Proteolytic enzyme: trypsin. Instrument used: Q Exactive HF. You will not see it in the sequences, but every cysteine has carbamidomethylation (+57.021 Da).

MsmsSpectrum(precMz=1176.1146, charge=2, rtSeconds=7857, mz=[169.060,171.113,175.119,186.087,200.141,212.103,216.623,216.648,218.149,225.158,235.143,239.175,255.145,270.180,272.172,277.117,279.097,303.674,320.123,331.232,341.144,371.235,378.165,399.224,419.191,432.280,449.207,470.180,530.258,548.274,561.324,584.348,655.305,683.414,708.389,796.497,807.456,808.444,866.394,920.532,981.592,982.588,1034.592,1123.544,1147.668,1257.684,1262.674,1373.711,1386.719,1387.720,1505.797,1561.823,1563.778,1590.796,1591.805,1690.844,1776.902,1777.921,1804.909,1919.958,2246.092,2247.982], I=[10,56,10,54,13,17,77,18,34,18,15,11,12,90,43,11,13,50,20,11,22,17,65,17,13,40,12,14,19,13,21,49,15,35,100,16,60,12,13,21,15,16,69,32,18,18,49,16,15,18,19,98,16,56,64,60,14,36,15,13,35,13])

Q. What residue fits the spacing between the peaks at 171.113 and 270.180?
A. Gap of 99.067 observed, consistent with residue mass 99.068 for valine (V).

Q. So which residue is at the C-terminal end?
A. Lysine (K).

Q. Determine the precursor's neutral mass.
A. 2350.215 Da [(m/z − 1.00728) × 2].

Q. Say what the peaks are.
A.
m/z 218.149: y2 +AK
m/z 331.232: y3 +I
m/z 432.280: y4 +T
m/z 561.324: y5 +E
m/z 708.389: y6 +F
m/z 807.456: y7 +V
m/z 920.532: y8 +L
m/z 1034.592: y9 +N
m/z 1147.668: y10 +I
m/z 1262.674: y11 +D
m/z 1561.823: y14 +GNQ
m/z 1690.844: y15 +E
m/z 171.113: b2 +GL
m/z 270.180: b3 +V
m/z 548.274: b5 +YD
m/z 1919.958: b17
m/z 200.141: y2-H2O
m/z 1373.711: y12-NH3
m/z 530.258: b5-H2O
m/z 277.117: internal-FE
m/z 279.097: internal-YD
m/z 378.165: internal-VYD

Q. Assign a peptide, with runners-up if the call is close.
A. GLVYDIEGNQDINLVFETIAK
Confidence: 99%
Apparently also in the isolation window: GQFGDVWIEFTPNEEGKGFEFENAIVGGVVPR (3+), giving y1 175.119, b2 186.087, y2 272.172, y3 371.235, y6 584.348, y7 683.414, y8 796.497, y12 1257.684